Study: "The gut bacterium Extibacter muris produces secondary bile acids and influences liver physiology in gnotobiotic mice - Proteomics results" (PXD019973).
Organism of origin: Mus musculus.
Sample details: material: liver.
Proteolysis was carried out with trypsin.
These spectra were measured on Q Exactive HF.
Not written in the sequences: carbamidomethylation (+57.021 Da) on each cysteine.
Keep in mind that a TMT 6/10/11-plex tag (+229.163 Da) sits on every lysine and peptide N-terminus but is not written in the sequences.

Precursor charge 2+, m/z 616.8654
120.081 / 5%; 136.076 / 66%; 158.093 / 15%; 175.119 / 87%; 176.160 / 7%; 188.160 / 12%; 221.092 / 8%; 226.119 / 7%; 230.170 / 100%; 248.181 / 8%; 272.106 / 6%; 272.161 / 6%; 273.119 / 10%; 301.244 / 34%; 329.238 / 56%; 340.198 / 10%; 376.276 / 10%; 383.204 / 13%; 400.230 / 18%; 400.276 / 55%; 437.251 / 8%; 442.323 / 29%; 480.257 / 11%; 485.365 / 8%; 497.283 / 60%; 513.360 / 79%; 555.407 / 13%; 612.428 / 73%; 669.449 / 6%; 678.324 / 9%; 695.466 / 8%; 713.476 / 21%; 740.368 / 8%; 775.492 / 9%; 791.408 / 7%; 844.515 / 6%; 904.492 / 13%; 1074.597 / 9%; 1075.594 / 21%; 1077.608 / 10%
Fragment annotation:
  175.119 y1 +R
  678.324 y6
  791.408 y7 +I
  904.492 y8 +L
  329.238 b1 +V
  442.323 b2 +L
  555.407 b3 +I
  612.428 b4 +G
  713.476 b5 +T
  844.515 b6 +M
  158.093 y1-NH3
  273.119 y2-NH3
  695.466 b5-H2O
  301.244 a1
  272.161 internal-IGT
  230.170 whole tag
Rank 1: VLIGTMVDR
Certainty: 99%
Also possible: -
Modified residues: only the fixed ones; Molecular formula: C51[13C]4H98N13[15N]O15S; Calculated monoisotopic mass: 1231.7161 Da; Backbone bonds with an ion: 7 of 8; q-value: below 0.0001; From protein: Argininosuccinate lyase (Asl, Q91YI0); Protein positions: 138-146; Organism: Mus musculus; Measured neutral mass: 1231.716 Da; Order not shown by the fragments: V7-D8